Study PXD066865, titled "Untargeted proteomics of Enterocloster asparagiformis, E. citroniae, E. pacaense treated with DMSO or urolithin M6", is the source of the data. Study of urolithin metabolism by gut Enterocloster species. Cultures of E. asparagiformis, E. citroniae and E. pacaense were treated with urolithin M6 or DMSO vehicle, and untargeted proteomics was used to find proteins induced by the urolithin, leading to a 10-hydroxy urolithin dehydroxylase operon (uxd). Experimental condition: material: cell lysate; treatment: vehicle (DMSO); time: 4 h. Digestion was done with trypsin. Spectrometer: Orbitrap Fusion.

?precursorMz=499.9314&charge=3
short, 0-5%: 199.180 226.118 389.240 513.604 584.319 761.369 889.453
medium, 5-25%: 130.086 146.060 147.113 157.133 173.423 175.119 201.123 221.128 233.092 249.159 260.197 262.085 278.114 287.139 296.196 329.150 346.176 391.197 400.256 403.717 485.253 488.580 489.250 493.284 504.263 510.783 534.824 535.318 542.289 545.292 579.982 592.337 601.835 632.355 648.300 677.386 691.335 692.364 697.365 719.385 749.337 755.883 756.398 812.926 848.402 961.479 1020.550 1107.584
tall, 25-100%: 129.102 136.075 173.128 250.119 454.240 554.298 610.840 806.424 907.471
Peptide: NYISLTSSKDELK
Confidence: 99%
Modified residues: none | Mass error: +0.1 ppm | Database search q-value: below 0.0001 | Source protein: YtxH domain-containing protein (WMQ36_22560, A0ABV1DBL4) | Location: 68-80 | Protein's organism: Enterocloster hominis | Order taken from the database: N1-Y2
Peak identities:
129.102: y1-H2O
130.086: y1-NH3
136.075: imm(Y)
147.113: y1
173.128: internal IS-CO
201.123: internal IS
250.119: a2
260.197: y2
278.114: b2
389.240: y3
391.197: b3
403.717: y7(2+)
454.240: y8(2+)
489.250: b9-NH3(2+)
504.263: y4
510.783: y9(2+)
545.292: y10-H2O(2+)
554.298: y10(2+)
601.835: y11-H2O(2+)
610.840: y11(2+)
632.355: y5
692.364: b6
806.424: y7
889.453: y8-H2O
907.471: y8
1020.550: y9
1107.584: y10